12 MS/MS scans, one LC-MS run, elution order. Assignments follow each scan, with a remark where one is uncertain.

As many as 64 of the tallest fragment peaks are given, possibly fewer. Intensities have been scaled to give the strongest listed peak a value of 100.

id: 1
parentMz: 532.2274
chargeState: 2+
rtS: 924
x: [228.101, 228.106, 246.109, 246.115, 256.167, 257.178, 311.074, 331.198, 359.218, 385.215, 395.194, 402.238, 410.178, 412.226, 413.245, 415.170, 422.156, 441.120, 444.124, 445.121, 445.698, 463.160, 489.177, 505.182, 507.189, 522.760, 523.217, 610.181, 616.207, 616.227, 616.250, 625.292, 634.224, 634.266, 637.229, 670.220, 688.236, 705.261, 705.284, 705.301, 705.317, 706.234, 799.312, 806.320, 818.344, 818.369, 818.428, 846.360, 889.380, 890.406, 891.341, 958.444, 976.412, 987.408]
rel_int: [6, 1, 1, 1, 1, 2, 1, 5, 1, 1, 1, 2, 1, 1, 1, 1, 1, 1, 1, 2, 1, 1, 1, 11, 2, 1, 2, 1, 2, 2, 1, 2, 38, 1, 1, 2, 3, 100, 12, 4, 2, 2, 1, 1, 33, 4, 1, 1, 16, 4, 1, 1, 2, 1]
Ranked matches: {"SSALAEY[Phospho]SR": "confident, 99%"}
Share of listed intensity explained: 71%; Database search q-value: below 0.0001; From protein: Nonsense-mediated mRNA decay factor SMG9 (SMG9, Q9H0W8); Protein positions: 509-517; Species: Homo sapiens; Neutral mass: 1062.440 Da; Stretches of unproven order: Y7-R9
Labelled peaks: 705.261 -> y5 | 634.224 -> y4 | 818.344 -> y6 | 889.380 -> y7 | 505.182 -> y3 | 688.236 -> y5-NH3 | 616.207 -> y4-H2O | 523.217 -> precursor-H2O^2 | 976.412 -> y8 | 256.167 -> int ALA | 246.109 -> b3

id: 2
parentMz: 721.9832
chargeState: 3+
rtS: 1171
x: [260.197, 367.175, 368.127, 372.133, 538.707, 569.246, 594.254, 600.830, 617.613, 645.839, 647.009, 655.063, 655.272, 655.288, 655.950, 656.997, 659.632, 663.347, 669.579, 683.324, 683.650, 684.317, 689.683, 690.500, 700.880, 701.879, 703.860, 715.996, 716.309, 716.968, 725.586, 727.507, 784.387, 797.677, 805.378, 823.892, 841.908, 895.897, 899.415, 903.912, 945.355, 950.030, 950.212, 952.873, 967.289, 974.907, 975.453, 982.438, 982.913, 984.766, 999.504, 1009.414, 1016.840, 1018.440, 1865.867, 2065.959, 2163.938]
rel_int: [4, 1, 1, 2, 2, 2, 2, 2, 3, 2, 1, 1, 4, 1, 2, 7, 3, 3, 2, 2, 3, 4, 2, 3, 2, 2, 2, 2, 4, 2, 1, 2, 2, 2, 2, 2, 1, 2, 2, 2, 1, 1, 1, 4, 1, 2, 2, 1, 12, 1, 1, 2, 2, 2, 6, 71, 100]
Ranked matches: {"TVS[Phospho]DNSLS[Phospho]NSRGEGKPDLK": "unlikely, 25%", "TVS[Phospho]DNS[Phospho]LSNSRGEGKPDLK": "unlikely, 25%", "T[Phospho]VSDNSLS[Phospho]NSRGEGKPDLK": "unlikely, 15%", "T[Phospho]VSDNS[Phospho]LSNSRGEGKPDLK": "unlikely, 10%"}
Localization is not certain.
Neutral mass: 2162.928 Da
Labelled peaks, assuming the first: 2163.938 -> precursor | 1865.867 -> y17-H3PO4 | 684.317 -> y12^2 | 716.309 -> precursor-NH3^3 | 260.197 -> y2 | 952.873 -> b17^2 | 600.830 -> y11^2 | 1009.414 -> b18^2 | 784.387 -> y14^2 | 368.127 -> b3

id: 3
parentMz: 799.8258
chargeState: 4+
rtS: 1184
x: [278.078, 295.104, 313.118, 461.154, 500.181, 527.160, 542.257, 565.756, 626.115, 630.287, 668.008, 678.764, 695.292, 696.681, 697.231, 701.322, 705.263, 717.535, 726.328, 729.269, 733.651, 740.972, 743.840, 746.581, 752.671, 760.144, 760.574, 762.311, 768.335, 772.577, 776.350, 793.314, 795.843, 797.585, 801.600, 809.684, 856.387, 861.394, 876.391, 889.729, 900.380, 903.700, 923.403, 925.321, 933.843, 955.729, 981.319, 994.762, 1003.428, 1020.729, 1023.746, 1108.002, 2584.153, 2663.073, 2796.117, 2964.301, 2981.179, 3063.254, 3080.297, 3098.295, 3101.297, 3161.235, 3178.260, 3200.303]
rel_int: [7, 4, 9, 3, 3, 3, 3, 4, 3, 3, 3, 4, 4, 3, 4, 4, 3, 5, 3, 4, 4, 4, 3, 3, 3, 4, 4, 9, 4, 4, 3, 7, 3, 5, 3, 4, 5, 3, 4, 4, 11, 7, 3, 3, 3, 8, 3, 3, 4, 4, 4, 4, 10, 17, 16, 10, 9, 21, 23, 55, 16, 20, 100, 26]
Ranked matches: {"QSNAS[Phospho]SDVEVEEKETS[Phospho]VSKEDTDHEEK": "unlikely, 15%", "QSNAS[Phospho]SDVEVEEKETSVS[Phospho]KEDTDHEEK": "unlikely, 15%", "QSNASS[Phospho]DVEVEEKETS[Phospho]VSKEDTDHEEK": "unlikely, 10%", "QSNASS[Phospho]DVEVEEKETSVS[Phospho]KEDTDHEEK": "unlikely, 10%"}
Localization is not certain.
Neutral mass: 3195.274 Da
Labelled peaks, assuming the first: 2796.117 -> y23 | 900.380 -> b9-H3PO4 | 2981.179 -> y25 | 313.118 -> b3-NH3 | 565.756 -> y9^2 | 809.684 -> y20^3 | 733.651 -> y18^3 | 743.840 -> y13-H3PO4^2 | 981.319 -> b9-NH3 | 542.257 -> y4

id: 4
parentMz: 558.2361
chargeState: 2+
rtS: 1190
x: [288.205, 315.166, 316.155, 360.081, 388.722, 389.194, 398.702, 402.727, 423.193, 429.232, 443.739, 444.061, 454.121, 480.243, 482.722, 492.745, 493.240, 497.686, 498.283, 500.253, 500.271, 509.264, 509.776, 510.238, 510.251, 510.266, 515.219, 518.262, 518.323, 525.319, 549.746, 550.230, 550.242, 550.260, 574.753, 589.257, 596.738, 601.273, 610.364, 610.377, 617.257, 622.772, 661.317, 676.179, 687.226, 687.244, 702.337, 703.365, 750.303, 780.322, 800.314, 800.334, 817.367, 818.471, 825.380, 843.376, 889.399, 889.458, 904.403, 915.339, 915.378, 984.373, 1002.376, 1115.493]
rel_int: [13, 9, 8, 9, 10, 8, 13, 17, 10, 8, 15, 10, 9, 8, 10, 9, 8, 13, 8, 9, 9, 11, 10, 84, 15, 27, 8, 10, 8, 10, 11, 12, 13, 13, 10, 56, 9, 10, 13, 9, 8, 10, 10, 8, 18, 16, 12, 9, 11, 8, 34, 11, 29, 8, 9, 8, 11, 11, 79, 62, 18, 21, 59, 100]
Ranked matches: {"LSDLDS[Phospho]ETR": "likely, 65%", "LSDLDSET[Phospho]R": "unlikely, 30%"}
Localization is not certain.
From protein: Nuclear migration protein nudC (NUDC, Q9Y266); Protein positions: 276-284; Species: Homo sapiens; Neutral mass: 1114.458 Da
Labelled peaks, assuming the first: 904.403 -> y8-H3PO4 | 915.339 -> y7 | 1002.376 -> y8 | 589.257 -> y5-H3PO4 | 800.314 -> y6 | 817.367 -> y7-H3PO4 | 984.373 -> y8-H2O | 687.226 -> y5 | 702.337 -> y6-H3PO4 | 843.376 -> b8-H3PO4 | 429.232 -> b4

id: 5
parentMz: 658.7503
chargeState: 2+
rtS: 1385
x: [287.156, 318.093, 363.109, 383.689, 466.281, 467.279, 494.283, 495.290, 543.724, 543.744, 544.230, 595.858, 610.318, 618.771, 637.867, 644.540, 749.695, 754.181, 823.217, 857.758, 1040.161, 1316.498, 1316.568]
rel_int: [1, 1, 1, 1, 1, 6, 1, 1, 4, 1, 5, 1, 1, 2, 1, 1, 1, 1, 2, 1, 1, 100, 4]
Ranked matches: {"DDSY[Phospho]FDRYR": "probable, 90%"}
Share of listed intensity explained: 80%; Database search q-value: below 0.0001; From protein: Nuclear receptor coactivator 5 (NCOA5, Q9HCD5); Protein positions: 141-149; Species: Homo sapiens; Neutral mass: 1315.486 Da; Stretches of unproven order: Y4-D6, R7-R9
Labelled peaks: 1316.498 -> precursor | 544.230 -> y7^2 13C | 543.724 -> y7^2 | 823.217 -> b6 | 318.093 -> b3 | 494.283 -> y3

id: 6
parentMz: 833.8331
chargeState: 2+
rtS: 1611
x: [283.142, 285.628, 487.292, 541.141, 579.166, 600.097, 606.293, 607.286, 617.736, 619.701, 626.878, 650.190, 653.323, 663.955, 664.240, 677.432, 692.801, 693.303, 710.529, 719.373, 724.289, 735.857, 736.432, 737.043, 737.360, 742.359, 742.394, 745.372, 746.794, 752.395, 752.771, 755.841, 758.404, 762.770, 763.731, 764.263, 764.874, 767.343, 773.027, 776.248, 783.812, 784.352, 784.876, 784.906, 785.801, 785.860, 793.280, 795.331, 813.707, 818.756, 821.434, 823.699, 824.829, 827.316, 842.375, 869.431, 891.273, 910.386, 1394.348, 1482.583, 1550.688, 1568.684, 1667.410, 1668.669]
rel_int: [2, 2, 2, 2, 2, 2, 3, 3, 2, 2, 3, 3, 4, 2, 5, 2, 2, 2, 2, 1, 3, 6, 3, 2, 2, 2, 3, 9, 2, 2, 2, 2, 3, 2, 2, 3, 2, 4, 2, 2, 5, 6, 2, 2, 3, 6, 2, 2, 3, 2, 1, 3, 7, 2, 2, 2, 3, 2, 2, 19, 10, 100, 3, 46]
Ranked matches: {"SPS[Phospho]RSS[Phospho]WLSTEGGR": "unlikely, 25%", "SPSRS[Phospho]S[Phospho]WLSTEGGR": "unlikely, 25%", "SPS[Phospho]RS[Phospho]SWLSTEGGR": "unlikely, 15%", "S[Phospho]PSRSS[Phospho]WLSTEGGR": "unlikely, 15%"}
Localization is not certain.
Neutral mass: 1665.652 Da
Labelled peaks, assuming the first: 1482.583 -> y12 | 824.829 -> precursor-H2O^2 | 664.240 -> b6-H3PO4 | 606.293 -> y6 | 693.303 -> y12-H3PO4^2 13C | 692.801 -> y12-H3PO4^2 | 719.373 -> y7

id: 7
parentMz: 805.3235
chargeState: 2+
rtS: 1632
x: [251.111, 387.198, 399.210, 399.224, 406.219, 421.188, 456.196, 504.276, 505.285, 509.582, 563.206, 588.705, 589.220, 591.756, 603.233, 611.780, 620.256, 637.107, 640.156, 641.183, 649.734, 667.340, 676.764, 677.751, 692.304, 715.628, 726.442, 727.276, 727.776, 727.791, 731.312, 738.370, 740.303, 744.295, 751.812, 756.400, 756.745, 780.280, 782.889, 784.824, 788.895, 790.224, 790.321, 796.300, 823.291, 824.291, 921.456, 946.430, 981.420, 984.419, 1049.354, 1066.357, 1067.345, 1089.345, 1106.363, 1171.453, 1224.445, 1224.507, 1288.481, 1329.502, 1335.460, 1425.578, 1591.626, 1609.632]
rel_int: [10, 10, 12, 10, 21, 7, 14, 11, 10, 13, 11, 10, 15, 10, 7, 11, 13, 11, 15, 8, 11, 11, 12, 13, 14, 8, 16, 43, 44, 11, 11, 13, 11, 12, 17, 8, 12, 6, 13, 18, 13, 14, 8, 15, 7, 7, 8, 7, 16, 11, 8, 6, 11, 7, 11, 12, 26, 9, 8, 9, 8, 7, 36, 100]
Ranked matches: {"GVTQY[Phospho]Y[Phospho]AYVTER": "confident, 98%"}
Share of listed intensity explained: 37%; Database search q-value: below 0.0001; From protein: Probable ATP-dependent RNA helicase DDX6 (DDX6, P26196); Protein positions: 308-319; Species: Homo sapiens; Neutral mass: 1608.632 Da; Stretches of unproven order: G1-V2, V9-R12
Labelled peaks: 1609.632 -> precursor | 727.776 -> y10^2 13C | 727.276 -> y10^2 | 1224.445 -> y8 | 981.420 -> y7 | 796.300 -> precursor-H2O^2 | 738.370 -> y6 | 676.764 -> y9^2 | 504.276 -> y4 | 667.340 -> y5 | 1106.363 -> b8 | 387.198 -> y3-H2O | 1288.481 -> b10-H2O | 1335.460 -> y9-NH3 | 1089.345 -> b8-NH3

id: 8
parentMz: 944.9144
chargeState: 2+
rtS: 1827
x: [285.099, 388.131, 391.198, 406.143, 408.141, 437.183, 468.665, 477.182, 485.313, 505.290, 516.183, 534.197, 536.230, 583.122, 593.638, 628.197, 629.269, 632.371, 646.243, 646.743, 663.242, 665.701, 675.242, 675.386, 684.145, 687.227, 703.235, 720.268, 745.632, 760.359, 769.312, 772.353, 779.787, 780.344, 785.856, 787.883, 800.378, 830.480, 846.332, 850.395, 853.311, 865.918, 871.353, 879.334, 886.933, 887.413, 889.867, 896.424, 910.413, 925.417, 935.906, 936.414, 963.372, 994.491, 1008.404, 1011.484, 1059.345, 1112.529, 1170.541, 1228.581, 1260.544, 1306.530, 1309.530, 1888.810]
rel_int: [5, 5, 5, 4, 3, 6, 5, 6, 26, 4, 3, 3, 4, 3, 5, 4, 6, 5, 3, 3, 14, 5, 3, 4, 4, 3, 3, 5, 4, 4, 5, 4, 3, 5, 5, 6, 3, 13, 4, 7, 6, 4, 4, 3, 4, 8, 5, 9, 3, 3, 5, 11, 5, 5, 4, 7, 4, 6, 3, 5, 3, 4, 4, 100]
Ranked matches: {"GC[Carbamidomethyl]TSQEGGTT[Phospho]PTFPIQK": "probable, 95%"}
Share of listed intensity explained: 52%; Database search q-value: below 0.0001; From protein: Probable ATP-dependent RNA helicase DHX40 (DHX40, Q8IX18); Protein positions: 41-57; Species: Homo sapiens; Neutral mass: 1887.814 Da; Stretches of unproven order: G1-T3, P11-T12, P14-K17
Labelled peaks: 1888.810 -> precursor | 485.313 -> y4 | 663.242 -> b6 | 830.480 -> y7 | 936.414 -> precursor-NH3^2 | 1011.484 -> y8 | 1112.529 -> y9 | 632.371 -> y5 | 388.131 -> b4-H2O | 720.268 -> b7 | 785.856 -> y14^2 | 935.906 -> precursor-H2O^2 | 1059.345 -> b10 | 406.143 -> b4 | 1306.530 -> b13-H3PO4 | 516.183 -> b5-H2O | 534.197 -> b5 | 703.235 -> b7-NH3

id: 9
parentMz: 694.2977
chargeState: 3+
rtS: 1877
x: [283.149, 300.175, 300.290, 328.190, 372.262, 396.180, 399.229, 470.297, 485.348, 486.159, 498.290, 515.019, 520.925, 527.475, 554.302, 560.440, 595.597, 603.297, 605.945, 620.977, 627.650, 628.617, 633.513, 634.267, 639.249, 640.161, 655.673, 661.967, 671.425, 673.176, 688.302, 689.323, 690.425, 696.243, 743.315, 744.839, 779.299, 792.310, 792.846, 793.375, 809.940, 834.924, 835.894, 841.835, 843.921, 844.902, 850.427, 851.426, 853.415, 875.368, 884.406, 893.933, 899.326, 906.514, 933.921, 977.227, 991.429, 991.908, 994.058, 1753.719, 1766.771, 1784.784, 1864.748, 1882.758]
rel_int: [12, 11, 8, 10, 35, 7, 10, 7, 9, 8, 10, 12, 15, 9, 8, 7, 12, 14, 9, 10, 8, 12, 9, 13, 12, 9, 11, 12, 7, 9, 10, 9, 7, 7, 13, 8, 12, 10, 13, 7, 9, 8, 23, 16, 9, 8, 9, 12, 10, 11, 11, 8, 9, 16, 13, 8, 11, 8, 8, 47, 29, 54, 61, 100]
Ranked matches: {"VVEAVNSDS[Phospho]DS[Phospho]EFGIPKK": "likely, 70%", "VVEAVNS[Phospho]DSDS[Phospho]EFGIPKK": "unlikely, 10%", "VVEAVNS[Phospho]DS[Phospho]DSEFGIPKK": "unlikely, 10%"}
Localization is not certain.
From protein: DNA topoisomerase 2-beta (TOP2B, Q02880); Protein positions: 1516-1533; Species: Homo sapiens; Neutral mass: 2079.871 Da
Labelled peaks, assuming the first: 1882.758 -> y16 | 1864.748 -> y16-H2O | 1784.784 -> y16-H3PO4 | 1753.719 -> y15 | 372.262 -> y3 | 841.835 -> y14^2 | 743.315 -> y13-H3PO4^2 | 634.267 -> y10^2 | 792.846 -> y14-H3PO4^2 | 991.429 -> y17^2 | 688.302 -> precursor-H2O^3 | 792.310 -> y13^2 | 328.190 -> b3 | 399.229 -> b4 | 498.290 -> b5 | 485.348 -> y4 | 470.297 -> a5

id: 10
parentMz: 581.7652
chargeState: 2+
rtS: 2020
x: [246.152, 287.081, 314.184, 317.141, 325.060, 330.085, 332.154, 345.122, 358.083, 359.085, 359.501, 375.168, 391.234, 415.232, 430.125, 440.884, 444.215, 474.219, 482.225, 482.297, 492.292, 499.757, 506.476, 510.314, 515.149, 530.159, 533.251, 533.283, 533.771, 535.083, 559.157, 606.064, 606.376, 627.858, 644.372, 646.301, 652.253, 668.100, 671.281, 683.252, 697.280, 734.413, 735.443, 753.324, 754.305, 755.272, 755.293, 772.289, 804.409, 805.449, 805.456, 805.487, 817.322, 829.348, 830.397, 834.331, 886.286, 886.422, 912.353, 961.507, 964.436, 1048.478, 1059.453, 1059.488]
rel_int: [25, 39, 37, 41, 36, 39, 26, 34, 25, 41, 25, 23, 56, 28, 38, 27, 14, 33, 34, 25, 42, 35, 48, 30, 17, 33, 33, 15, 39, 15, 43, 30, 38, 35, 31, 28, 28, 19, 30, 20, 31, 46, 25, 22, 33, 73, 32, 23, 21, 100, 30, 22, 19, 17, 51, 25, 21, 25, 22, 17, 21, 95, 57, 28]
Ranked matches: {"NY[Phospho]AELTIMK": "confident, 99%"}
Share of listed intensity explained: 24%; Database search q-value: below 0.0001; From protein: CLIP-associating protein 1 (CLASP1, Q7Z460); Protein positions: 1383-1391; Species: Homo sapiens; Neutral mass: 1161.516 Da; Stretches of unproven order: E4-L5, I7-K9
Labelled peaks: 805.449 -> y7 | 1048.478 -> y8 | 755.272 -> b6-NH3 | 391.234 -> y3 | 734.413 -> y6 | 492.292 -> y4 | 330.085 -> a2 | 358.083 -> b2 | 772.289 -> b6

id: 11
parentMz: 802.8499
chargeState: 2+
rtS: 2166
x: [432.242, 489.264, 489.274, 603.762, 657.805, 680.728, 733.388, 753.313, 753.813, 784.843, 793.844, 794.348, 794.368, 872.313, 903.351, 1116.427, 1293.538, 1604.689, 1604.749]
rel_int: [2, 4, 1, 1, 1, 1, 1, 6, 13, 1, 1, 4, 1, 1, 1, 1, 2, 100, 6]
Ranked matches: {"VPDSTY[Phospho]EMIGGLDK": "probable, 85%"}
Share of listed intensity explained: 80%; From protein: 26S proteasome regulatory subunit 8 (PSMC5, P62195); Protein positions: 143-156; Species: Homo sapiens; Neutral mass: 1603.685 Da; Stretches of unproven order: P2-D3, T5-E7, M8-I9, G11-K14
Labelled peaks: 1604.689 -> precursor | 753.313 -> y13^2 | 489.264 -> y5 | 432.242 -> y4 | 1293.538 -> y11 | 1116.427 -> b9 | 603.762 -> y10^2 | 733.388 -> y7 | 872.313 -> b7 | 793.844 -> precursor-H2O^2

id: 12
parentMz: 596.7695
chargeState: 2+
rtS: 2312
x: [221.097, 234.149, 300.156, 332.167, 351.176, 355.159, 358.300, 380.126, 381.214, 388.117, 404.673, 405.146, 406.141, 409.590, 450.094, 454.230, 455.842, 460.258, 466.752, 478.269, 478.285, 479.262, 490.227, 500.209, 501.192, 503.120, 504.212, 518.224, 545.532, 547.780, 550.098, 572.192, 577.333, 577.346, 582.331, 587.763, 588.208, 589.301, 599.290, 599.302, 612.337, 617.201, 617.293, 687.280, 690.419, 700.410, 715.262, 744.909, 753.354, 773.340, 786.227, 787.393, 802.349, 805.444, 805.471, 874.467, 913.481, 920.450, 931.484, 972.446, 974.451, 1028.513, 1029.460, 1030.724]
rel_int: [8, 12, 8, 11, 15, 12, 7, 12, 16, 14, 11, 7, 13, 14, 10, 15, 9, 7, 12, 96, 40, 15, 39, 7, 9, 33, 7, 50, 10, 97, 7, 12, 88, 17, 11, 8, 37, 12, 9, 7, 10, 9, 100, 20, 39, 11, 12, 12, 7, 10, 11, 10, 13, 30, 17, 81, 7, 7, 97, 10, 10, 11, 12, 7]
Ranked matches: {"YGS[Phospho]DIVPFSK": "confident, 99%"}
Share of listed intensity explained: 59%; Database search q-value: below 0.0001; From protein: X-ray repair cross-complementing protein 5 (XRCC5, P13010); Protein positions: 316-325; Species: Homo sapiens; Neutral mass: 1191.524 Da; Stretches of unproven order: S9-K10
Labelled peaks: 617.293 -> b6-H3PO4 | 931.484 -> y9-H3PO4 | 547.780 -> precursor-H3PO4^2 | 478.269 -> y4 | 577.333 -> y5 | 874.467 -> y8-H3PO4 | 518.224 -> b5-H3PO4 | 690.419 -> y6 | 503.120 -> b4 | 805.444 -> y7 | 687.280 -> a6 | 381.214 -> y3 | 715.262 -> b6 | 234.149 -> y2 | 1029.460 -> y9 | 972.446 -> y8 | 587.763 -> precursor-H2O^2 | 405.146 -> b4-H3PO4 | 460.258 -> y4-H2O

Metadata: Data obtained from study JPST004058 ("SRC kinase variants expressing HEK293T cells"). The sample is from Homo sapiens. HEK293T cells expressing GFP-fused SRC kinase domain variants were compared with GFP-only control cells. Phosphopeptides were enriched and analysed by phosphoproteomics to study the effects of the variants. Conditions of this sample: strain: HEK293T; material: cell lysate; extract: TiO2 phosphopeptide enrichment. Proteins were cut into peptides with trypsin.